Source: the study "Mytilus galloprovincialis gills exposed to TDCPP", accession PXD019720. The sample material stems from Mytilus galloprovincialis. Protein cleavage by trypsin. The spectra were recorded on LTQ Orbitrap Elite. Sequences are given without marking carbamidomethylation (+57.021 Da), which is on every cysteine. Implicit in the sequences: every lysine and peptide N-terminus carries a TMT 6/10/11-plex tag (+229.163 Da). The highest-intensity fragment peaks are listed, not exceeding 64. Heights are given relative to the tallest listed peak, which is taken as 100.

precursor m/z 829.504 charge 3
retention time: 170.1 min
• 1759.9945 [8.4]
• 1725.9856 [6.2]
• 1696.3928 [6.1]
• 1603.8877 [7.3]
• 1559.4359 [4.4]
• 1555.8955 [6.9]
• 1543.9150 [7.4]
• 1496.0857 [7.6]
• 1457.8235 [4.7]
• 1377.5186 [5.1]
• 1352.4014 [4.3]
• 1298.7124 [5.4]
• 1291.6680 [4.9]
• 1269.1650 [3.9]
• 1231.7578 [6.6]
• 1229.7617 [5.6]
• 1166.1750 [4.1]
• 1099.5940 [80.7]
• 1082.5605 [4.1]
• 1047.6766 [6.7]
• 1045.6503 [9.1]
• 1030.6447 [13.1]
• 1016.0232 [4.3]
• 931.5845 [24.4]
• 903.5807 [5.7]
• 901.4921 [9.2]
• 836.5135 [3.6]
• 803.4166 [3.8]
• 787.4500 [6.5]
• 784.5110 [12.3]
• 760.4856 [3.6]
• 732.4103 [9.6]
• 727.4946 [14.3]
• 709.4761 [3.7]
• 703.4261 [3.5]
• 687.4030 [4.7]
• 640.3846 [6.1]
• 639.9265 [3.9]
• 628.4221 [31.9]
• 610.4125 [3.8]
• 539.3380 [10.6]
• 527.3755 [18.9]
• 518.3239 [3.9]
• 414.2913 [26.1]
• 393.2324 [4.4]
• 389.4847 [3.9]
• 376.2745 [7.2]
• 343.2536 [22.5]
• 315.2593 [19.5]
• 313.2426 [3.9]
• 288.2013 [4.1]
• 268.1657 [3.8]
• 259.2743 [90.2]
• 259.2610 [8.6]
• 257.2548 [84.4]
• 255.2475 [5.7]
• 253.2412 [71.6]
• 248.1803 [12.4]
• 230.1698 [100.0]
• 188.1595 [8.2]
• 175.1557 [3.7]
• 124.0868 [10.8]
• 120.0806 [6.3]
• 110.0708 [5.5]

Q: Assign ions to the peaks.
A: whole tag (230.1698), y(7) (1099.5940), b(4) (628.4221), b(2) (414.2913), b(7) (931.5845), b(1) (343.2536), a(1) (315.2593), b(3) (527.3755), b(5) (727.4946), b(8) (1030.6447), b(6) (784.5110), y(2) (539.3380), y(5) (901.4921), y(11) (1759.9945), y(1) (376.2745), y(4) (787.4500), immonium F (120.0806), y(3) (640.3846), a(7) (903.5807), y(7)-NH3 (1082.5605), b(4)-H2O (610.4125), b(5)-H2O (709.4761)

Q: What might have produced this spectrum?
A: IALTVGFVKPTNFTYK
Est. probability: 99%
Runners-up: none